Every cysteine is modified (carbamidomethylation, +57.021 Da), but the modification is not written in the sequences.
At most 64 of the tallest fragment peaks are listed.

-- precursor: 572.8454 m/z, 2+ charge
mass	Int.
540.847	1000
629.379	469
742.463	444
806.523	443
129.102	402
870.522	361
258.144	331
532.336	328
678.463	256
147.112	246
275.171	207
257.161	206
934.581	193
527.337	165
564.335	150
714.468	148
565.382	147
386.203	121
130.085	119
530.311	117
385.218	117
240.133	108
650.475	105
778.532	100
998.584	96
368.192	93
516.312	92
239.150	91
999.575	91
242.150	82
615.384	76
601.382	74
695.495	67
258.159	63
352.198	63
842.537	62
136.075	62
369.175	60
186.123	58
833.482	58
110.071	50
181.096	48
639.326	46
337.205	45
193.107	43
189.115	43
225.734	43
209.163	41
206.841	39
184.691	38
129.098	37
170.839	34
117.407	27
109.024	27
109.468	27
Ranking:
* M(+15.99)RILVIQQK: 99%
Theoretical neutral mass: 1143.6798 Da; Error: -3.1 ppm; Cleavages seen: 5 of 8; From protein: Glycosyltransferase family 9 (Fjoh_2520, A5FGW3); Species: Flavobacterium johnsoniae; Precursor neutral mass: 1143.676 Da; Residues whose order the peaks leave open: M1-L4
Ion assignments:
147.112 y1
275.171 y2
516.312 y4
615.384 y5
530.311 b4
629.379 b5
742.463 b6
870.522 b7
998.584 b8
129.102 y1-H2O
130.085 y1-NH3
257.161 y2-H2O
258.144 y2-NH3
385.218 y3-H2O
386.203 y3-NH3
565.382 b5-CH4SO
678.463 b6-CH4SO
806.523 b7-CH4SO
934.581 b8-CH4SO
601.382 a5
714.468 a6
540.847 precursor-CH4SO++
564.335 precursor-NH3++

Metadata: The biological material was derived from Flavobacterium johnsoniae UW101. Recorded for this sample: strain: UW101; extract: SDS-PAGE gel bands, trypsin digest. The peptides result from digestion with trypsin. These spectra were measured on Orbitrap Fusion Lumos.